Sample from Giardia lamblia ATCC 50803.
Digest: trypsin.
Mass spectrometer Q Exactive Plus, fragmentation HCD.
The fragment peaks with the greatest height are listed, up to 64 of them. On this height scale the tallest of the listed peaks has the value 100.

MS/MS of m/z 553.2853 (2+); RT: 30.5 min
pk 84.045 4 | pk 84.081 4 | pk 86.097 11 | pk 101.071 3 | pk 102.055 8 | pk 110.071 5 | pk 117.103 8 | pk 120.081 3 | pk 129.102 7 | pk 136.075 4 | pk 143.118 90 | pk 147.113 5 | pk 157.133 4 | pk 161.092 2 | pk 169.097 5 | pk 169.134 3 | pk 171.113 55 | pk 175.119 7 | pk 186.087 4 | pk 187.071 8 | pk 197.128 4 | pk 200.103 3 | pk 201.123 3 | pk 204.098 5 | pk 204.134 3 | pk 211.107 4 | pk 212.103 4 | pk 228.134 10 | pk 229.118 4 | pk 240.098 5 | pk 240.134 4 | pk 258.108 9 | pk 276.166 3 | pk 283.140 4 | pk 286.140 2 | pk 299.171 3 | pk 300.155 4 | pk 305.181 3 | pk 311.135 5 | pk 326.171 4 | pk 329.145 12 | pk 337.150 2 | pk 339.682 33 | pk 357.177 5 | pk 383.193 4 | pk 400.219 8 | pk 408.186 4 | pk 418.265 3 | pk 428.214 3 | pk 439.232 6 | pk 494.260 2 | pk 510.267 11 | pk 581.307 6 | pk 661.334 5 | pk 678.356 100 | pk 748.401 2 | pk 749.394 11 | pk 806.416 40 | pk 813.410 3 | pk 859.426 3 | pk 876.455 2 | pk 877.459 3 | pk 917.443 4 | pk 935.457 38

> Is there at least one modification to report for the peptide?
No reportable modification.

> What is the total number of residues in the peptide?
Residue count: 11.

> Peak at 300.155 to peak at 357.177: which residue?
The gap is 57.022, which matches glycine (G), residue mass 57.021.

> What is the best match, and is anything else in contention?
AVEGAPAAYTR
ID confidence: almost certain
Runners-up: none in contention

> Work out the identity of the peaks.
mz,ion
175.119,y1 +R
276.166,y2 +T
439.232,y3 +Y
510.267,y4 +A
581.307,y5 +A
678.356,y6 +P
339.682,y6^2
749.394,y7 +A
806.416,y8 +G
935.457,y9 +E
171.113,b2 +AV
300.155,b3 +E
357.177,b4 +G
428.214,b5 +A
661.334,y6-NH3
917.443,y9-H2O
143.118,a2
400.219,a5
169.097,AP internal
187.071,EG internal
201.123,VE-CO internal
211.107,VE-H2O internal
229.118,VE internal
240.098,EGA-H2O internal
240.134,APA internal
258.108,EGA internal
286.140,VEG internal
84.045,E-H2O immonium
102.055,E immonium
136.075,Y immonium

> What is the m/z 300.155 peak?
m/z 300.155 corresponds to b3, i.e. the first 3 residues (AVE), charge 1+.

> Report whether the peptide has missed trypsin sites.
Count: 0.